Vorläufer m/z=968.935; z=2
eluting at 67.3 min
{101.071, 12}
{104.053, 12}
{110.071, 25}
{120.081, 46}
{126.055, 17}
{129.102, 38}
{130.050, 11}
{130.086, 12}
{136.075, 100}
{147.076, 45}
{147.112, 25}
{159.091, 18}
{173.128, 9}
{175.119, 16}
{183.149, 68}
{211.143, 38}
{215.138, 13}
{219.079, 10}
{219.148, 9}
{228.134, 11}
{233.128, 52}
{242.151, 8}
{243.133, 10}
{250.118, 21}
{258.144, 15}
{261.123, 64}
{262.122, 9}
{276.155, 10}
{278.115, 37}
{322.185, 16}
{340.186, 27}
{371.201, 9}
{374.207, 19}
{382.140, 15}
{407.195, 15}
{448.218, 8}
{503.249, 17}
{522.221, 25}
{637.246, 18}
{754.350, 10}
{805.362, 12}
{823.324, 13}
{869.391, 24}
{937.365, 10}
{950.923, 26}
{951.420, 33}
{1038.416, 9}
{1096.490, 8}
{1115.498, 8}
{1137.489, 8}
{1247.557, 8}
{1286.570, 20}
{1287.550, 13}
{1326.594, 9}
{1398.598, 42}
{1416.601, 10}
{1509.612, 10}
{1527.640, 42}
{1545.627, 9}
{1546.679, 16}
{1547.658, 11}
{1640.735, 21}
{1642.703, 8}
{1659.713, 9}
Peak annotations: 175.119 [y1], 322.185 [y2], 754.350 [y6], 1096.490 [y9], 1326.594 [y11], 1546.679 [y13], 278.115 [b2], 448.218 [b4], 250.118 [a2], 101.071 [imm. Q], 104.053 [imm. M], 120.081 [imm. F], 136.075 [imm. Y]
Call: NYIGYTEDQVVSMDFR
Certainty: 80%
Neutral mass: 1935.855 Da

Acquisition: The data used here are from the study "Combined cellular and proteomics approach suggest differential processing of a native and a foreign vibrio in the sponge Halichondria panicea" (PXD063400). Species of origin: Halichondria panicea. Conditions of this sample: material: dissociated sponge cells. Enzymatic digestion was performed using trypsin. Mass spectrometer: Q Exactive Plus. Fragmentation method: HCD.